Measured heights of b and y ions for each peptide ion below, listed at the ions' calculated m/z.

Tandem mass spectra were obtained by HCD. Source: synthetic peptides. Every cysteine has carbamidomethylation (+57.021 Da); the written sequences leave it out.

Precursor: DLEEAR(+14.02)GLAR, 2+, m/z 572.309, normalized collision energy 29
175.119 18 y1
229.118 8 b2
246.156 7 y2
329.211 29 y6++
358.161 4 b3
393.733 20 y7++
416.262 11 y4
458.254 4 y8++
514.796 100 y9++
728.357 2 b6
898.463 14 b8
969.500 20 b9

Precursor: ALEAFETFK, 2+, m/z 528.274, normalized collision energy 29
147.113 8 y1
185.128 48 b2
294.181 13 y2
314.171 10 b3
336.174 4 y5++
395.229 21 y3
492.755 2 y8++
524.271 11 y4
671.340 26 y5
742.377 49 y6
871.420 100 y7
984.504 2 y8

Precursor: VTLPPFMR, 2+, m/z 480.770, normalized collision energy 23
175.119 2 y1
201.123 22 b2
314.207 2 b3
324.170 94 y5++
380.712 33 y6++
431.236 2 y7++
550.281 13 y4
647.333 100 y5
655.381 2 b6
760.417 32 y6
861.465 8 y7

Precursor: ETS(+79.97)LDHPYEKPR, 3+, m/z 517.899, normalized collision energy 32
175.119 14 y1
200.637 2 y3++
231.098 3 b2
272.172 28 y2
346.690 5 y5++
395.216 100 y6++
400.267 21 y3
463.746 56 y7++
521.259 66 y8++
529.309 31 y4
577.801 18 y9++
661.300 8 y10++
692.373 26 y5
789.425 86 y6
926.484 3 y7

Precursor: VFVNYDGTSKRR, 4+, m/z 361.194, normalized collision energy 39
175.119 77 y1
230.161 4 y3++
247.144 77 b2
273.677 9 y4++
324.201 9 y5++
331.220 5 y2
346.213 8 b3
352.712 100 y6++
410.225 22 y7++
459.315 1 y3
460.255 2 b4
491.757 3 y8++
546.347 3 y4
548.778 3 y9++
704.416 1 y6

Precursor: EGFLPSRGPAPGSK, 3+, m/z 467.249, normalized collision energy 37
147.113 16 y1
187.071 7 b2
194.613 2 y4++
234.145 16 y2
291.166 8 y3
334.140 3 b3
385.219 1 y8++
388.219 42 y4
428.735 10 y9++
459.256 5 y5
477.262 100 y10++
533.804 9 y11++
556.309 2 y6
613.330 6 y7
769.432 2 y8
856.464 8 y9
953.516 13 y10

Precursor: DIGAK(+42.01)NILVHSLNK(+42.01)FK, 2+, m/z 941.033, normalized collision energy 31
147.113 10 y1
229.118 8 b2
286.140 38 b3
294.181 10 y2
357.177 10 b4
464.287 6 y3
527.282 11 b5
578.330 10 y4
641.325 20 b6
691.414 9 y5
754.409 28 b7
762.948 11 y12++
778.446 48 y6
798.467 7 y13++
826.978 52 y14++
915.505 100 y7
1014.573 52 y8
1103.621 8 b10
1127.657 68 y9
1240.741 28 y10
1354.784 45 y11

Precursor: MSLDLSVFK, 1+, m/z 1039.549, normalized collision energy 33
147.113 17 y1
219.080 24 b2
294.181 65 y2
332.164 8 b3
393.250 40 y3
447.191 100 b4
480.282 80 y4
560.275 20 b5
593.366 59 y5
647.307 25 b6
708.393 20 y6
746.375 9 b7
821.477 12 y7
893.444 3 b8
908.509 8 y8

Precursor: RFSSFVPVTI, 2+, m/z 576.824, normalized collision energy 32
132.102 18 y1
233.150 56 y2
313.158 1 b5++
362.692 3 b6++
411.219 5 b7++
429.271 16 y4
478.241 1 b4
511.277 1 b9++
625.309 26 b5
724.378 100 b6
920.499 50 b8
1021.547 11 b9